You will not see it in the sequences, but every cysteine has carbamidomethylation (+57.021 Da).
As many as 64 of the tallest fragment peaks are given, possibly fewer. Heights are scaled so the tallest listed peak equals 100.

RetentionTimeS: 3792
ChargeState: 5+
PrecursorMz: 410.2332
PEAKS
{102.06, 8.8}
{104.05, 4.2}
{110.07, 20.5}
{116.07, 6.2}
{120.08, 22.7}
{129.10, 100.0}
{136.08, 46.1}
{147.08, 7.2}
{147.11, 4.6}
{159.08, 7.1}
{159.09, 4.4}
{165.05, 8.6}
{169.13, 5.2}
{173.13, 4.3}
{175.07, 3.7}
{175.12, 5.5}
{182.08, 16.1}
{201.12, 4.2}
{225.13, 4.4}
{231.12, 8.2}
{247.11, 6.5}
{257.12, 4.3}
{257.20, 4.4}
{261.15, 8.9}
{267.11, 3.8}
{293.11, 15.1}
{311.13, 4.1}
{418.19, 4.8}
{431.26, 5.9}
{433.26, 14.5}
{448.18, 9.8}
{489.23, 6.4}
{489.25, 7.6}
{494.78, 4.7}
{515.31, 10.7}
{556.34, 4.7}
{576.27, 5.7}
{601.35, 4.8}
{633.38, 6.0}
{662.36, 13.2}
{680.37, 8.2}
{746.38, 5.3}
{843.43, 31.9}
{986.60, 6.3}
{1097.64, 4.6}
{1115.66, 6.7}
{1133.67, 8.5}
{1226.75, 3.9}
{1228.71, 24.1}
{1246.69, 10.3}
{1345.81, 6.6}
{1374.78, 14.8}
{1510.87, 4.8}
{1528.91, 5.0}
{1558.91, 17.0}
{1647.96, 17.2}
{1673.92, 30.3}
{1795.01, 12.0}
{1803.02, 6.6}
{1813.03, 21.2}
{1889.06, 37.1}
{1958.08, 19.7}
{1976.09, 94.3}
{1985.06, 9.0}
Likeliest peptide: ASSKDAIKKKFPGIKHEY
Conf.: firm, 99%
PTMs: none; Calculated monoisotopic mass: 2046.1262 Da; Precursor mass error: +1.7 ppm; Intensity explained: 54%; Backbone bonds with an ion: 12 of 17; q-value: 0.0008
Ions assigned: 102.06 imm E; 110.07 imm H; 120.08 imm F; 136.08 imm Y; 147.08 SS-CO internal; 159.08 b2; 175.07 SS internal; 182.08 y1; 257.20 KK internal; 267.11 HE internal; 293.11 y2-H2O; 311.13 y2; 418.19 SSKD internal; 448.18 y3; 489.23 b5; 601.35 y15+++; 662.36 PGIKHE internal; 746.38 y6; 843.43 y7; 1246.69 y10; 1374.78 y11; 1558.91 y13; 1673.92 y14; 1889.06 y16; 1958.08 y17-H2O; 1976.09 y17

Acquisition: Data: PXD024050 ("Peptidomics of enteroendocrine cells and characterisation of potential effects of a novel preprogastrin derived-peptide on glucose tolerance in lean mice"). Organism of origin: Mus musculus. Data were acquired on peptides that had not been treated with a protease. Spectra from Q Exactive.